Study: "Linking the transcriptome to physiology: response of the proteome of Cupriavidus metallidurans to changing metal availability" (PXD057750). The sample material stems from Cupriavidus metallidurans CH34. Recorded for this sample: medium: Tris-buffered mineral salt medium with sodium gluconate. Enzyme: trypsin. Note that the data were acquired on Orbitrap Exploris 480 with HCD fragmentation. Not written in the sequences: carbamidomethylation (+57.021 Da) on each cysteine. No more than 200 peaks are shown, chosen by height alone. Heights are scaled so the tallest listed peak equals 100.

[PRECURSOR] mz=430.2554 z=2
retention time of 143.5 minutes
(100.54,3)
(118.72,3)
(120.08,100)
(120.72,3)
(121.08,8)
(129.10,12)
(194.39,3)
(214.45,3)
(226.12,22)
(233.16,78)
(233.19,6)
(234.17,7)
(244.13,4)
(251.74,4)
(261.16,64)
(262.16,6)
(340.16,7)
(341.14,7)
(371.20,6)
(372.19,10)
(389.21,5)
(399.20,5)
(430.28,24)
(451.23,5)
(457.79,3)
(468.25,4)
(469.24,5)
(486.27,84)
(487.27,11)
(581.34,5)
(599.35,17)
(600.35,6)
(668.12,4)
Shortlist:
1) FLIPQNK (95%)
Modified residues: none
Chemical formula: C41H66N10O10
Calculated mass: 858.4963 Da
Mass error: -0.1 ppm
Intensity explained: 86%
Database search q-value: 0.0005
Source protein: Glutamate synthase, 4Fe-4S protein, small subunit (gltD, Q1LI92)
Position in protein: 273-279
Protein's organism: Cupriavidus metallidurans
Cleavage: one end was not made by the enzyme
Residues whose order the peaks leave open: F1-L2, N6-K7
Annotated peaks: imm(F) = 120.08, imm(F) 13C = 121.08, y_1-18 = 129.10, int(PQ) = 226.12, a_2 = 233.16, a_2 13C = 234.17, y_2-17 = 244.13, b_2 = 261.16, b_2 13C = 262.16, int(PQN) = 340.16, y_3-18 = 371.20, y_3-17 = 372.19, y_3 = 389.21, y_4-17 = 469.24, y_4 = 486.27, y_4 13C = 487.27, b_5-18 = 581.34, b_5 = 599.35, b_5 13C = 600.35